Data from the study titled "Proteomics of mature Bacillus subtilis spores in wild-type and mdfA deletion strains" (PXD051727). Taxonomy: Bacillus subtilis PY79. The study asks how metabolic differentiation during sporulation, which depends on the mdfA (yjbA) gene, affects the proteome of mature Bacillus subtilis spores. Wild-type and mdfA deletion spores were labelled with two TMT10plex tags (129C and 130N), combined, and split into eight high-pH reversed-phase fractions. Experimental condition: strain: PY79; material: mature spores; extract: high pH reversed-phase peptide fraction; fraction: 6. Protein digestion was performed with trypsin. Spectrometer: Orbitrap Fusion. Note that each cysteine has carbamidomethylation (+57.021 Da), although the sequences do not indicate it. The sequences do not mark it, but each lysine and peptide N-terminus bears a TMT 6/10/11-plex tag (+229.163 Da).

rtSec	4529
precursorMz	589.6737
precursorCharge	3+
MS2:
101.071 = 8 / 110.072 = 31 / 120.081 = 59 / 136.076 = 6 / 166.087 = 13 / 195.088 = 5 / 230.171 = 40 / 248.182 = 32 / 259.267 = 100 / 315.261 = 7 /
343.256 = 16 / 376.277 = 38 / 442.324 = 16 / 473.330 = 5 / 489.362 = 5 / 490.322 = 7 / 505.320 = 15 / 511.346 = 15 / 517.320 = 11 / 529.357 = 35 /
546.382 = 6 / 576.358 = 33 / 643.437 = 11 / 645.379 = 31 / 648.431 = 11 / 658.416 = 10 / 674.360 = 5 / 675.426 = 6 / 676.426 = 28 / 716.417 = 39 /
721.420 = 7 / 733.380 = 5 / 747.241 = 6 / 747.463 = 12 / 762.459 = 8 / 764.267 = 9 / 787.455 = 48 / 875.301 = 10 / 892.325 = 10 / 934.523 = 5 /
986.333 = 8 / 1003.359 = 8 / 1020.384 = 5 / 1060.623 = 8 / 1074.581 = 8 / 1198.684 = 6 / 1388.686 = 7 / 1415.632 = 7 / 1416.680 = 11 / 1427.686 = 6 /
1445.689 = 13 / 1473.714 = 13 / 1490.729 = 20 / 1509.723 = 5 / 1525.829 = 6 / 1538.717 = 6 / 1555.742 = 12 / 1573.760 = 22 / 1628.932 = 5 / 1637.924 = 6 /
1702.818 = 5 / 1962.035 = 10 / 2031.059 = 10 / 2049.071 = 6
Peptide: SSLQAAFASVAEK
Reliability: 99%
Modified residues: only the fixed ones
Chemical formula: C73[13C]8H133N17[15N]2O24
Calculated monoisotopic mass: 1765.9980 Da
Mass error: +0.7 ppm
Explained intensity: 36%
Species: Bacillus subtilis
Measured neutral mass: 1765.999 Da
Order not fixed by the main ion series: S1-L3
Explained peaks:
ion	m/z
imm. Q	101.071
imm. F	120.081
intact tag	230.171
y1	376.277
y2	505.320
b3	517.320
y3	576.358
b4	645.379
y4	675.426
b5	716.417
y5	762.459
b6	787.455
b7	934.523
b9-H2O	1074.581